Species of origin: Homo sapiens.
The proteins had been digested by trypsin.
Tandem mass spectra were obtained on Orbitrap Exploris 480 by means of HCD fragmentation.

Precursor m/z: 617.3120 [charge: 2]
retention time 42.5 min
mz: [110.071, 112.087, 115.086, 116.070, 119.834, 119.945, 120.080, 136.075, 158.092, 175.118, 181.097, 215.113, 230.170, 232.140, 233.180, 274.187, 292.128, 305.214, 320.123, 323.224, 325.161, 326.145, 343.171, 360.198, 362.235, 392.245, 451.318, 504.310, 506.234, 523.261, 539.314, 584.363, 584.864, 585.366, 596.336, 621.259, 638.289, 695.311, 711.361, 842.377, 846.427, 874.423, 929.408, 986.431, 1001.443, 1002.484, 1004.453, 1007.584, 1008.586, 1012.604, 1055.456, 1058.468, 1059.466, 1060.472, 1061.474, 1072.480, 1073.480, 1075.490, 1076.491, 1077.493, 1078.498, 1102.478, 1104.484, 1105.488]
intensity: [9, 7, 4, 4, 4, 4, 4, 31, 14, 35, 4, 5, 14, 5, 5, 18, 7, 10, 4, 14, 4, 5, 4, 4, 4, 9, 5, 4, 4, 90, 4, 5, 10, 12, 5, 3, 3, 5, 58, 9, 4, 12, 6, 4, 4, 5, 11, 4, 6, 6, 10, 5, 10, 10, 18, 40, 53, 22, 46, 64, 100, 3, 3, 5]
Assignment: (tmtpro)-SFGDYQGR (confidence 0.99)
Mods: a TMTpro tag on the N-terminus | Calculated monoisotopic mass: 1232.6110 Da | Precursor error: -1.3 ppm | Intensity explained: 37% | Cleavages seen: 7 of 7 | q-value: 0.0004 | Protein: Hyaluronan and proteoglycan link protein 3 (HAPLN3, Q96S86) | Residues: 111-118 | Protein's organism: Homo sapiens | Precursor neutral mass: 1232.609 Da | Order not shown by the fragments: none
Peaks accounted for:
  523.261 y4
  711.361 b4
  175.118 y1
  136.075 Y immonium
  158.092 y1-NH3
  874.423 b5
  305.214 cleaved tag
  392.245 b1
  842.377 y7
  112.087 R-NH3 immonium
  215.113 y2-NH3
  232.140 y2
  695.311 y6
  596.336 b3
  1002.484 b6
  320.123 internal FGD
  360.198 y3
  506.234 y4-NH3
  846.427 a5
  343.171 y3-NH3
  539.314 b2
  120.080 F immonium
  621.259 y5-NH3
  638.289 y5